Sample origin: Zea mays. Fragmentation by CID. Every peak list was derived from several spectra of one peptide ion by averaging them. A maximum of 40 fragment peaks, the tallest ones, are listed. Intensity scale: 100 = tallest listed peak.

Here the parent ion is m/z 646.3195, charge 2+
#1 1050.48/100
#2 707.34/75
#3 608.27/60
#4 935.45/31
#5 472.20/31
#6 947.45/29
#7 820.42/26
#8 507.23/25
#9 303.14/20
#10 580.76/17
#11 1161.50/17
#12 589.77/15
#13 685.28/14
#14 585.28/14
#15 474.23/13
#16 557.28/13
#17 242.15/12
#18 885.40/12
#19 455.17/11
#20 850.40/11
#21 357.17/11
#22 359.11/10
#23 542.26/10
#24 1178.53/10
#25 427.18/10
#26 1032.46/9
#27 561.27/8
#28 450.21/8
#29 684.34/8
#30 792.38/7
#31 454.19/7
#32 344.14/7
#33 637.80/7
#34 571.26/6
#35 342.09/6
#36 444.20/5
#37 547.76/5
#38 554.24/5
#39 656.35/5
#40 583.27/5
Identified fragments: 303.14 = y2; 450.21 = y3; 507.23 = y4; 608.27 = y5; 707.34 = y6; 820.42 = y7; 935.45 = y8; 1050.48 = y9; 1178.53 = y10; 589.77 = y10^2+; 242.15 = b2; 357.17 = b3; 472.20 = b4; 585.28 = b5; 684.34 = b6; 1032.46 = y9-H2O; 1161.50 = y10-NH3; 580.76 = y10-H2O^2+; 454.19 = b4-H2O; 455.17 = b4-NH3; 444.20 = a4; 557.28 = a5; 656.35 = a6; 637.80 = precursor-NH3^2+; 344.14 = internal DDI; 359.11 = internal QDD
Best hit: LQDDIVTGFHF
Certainty: 99%
Modifications: none | Explained intensity: 80% | Bond coverage: 9 of 10 | Protein: ATP synthase protein MI25 (P09004) | Protein positions: 150-160 | Taxon: Zea mays